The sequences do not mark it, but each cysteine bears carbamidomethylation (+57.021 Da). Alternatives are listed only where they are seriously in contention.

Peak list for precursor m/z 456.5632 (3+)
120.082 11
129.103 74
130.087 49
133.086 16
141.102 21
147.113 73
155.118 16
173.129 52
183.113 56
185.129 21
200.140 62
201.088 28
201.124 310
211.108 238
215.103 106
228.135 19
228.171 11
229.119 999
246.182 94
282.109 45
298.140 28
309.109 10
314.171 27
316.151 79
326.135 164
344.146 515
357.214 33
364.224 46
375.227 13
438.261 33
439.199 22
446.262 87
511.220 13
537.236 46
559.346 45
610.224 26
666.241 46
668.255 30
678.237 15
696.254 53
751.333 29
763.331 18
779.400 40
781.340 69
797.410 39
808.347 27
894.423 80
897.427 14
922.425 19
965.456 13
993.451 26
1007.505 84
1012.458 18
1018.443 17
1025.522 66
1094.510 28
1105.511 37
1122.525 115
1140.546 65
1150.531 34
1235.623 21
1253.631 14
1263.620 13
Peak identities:
  129.10 y1-18
  130.09 y1-17
  147.11 y1
  200.14 a2
  211.11 b2-17
  228.14 b2
  228.17 y2-18
  246.18 y2
  314.17 IAE internal
  326.14 b3-17
  357.21 y3-18
  375.23 y3
  446.26 y4
  559.35 y5
  678.24 b6-18
  696.25 b6
  894.42 y8-18
  922.43 b8
  993.45 b9
  1007.51 y9-18
  1025.52 y9
  1094.51 a10
  1122.53 b10
  1140.55 y10
  1235.62 y11-18
  1253.63 y11
Best candidate: NLDLDSIIAEVK, carrying a potassium ion in place of a proton (+37.956 Da) at an undetermined site
Reliability: probable, 90%

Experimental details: Material from Sordaria macrospora was analysed. Conditions of this sample: material: mycelium; medium: Sordaria Westergaard's medium with 50 nM biotin and 40 mg/L arginine; time: 4 days growth; treatment: biotin boost 10 µM, 30 min; extract: biotin affinity purification (Strep-Tactin). Proteolytic enzyme: trypsin. Analysis was carried out on Q Exactive HF. Multiply charged fragments may be listed at their singly charged m/z, since the data were charge-deconvoluted.